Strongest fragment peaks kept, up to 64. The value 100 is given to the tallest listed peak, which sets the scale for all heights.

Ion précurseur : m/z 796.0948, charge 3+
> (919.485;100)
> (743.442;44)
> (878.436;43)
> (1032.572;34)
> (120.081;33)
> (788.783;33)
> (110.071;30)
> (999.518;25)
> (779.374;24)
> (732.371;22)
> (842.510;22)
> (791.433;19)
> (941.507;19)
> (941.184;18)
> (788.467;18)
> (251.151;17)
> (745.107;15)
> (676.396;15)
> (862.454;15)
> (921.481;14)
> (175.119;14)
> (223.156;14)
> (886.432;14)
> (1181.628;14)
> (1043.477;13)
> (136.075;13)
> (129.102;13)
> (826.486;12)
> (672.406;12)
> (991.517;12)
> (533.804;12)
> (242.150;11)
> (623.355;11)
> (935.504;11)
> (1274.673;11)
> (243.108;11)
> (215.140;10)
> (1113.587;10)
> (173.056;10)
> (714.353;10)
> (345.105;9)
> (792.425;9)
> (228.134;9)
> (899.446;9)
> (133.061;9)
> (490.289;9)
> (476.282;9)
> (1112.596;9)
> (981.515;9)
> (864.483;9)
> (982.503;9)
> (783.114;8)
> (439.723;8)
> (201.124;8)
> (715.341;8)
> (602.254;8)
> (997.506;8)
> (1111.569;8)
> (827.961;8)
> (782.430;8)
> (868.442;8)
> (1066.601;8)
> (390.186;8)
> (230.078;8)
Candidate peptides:
- QLTEM(ox)LPGILNQLGADSLTSLR	secure, 99%
PTMs: oxidation on M5; Calculated monoisotopic mass: 2385.2574 Da; Error: +2.2 ppm; Bonds covered: 12 of 21
Peak identities: 175.119 [y1+], 476.282 [y4+], 676.396 [y6+], 791.433 [y7+], 862.454 [y8+], 919.485 [y9+], 1032.572 [y10+], 1274.673 [y12+], 827.961 [y16++], 242.150 [b2+], 732.371 [b6+], 886.432 [b8+], 999.518 [b9+], 1112.596 [b10+], 602.254 [b5-NH3+], 714.353 [b6-H2O+], 715.341 [b6-NH3+], 981.515 [b9-H2O+], 982.503 [b9-NH3+], 623.355 [int. PGILNQ]

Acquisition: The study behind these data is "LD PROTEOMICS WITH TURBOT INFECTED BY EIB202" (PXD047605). Taxonomy: Scophthalmus maximus. Protein cleavage by trypsin. Instrument and fragmentation method: Q Exactive HF, HCD.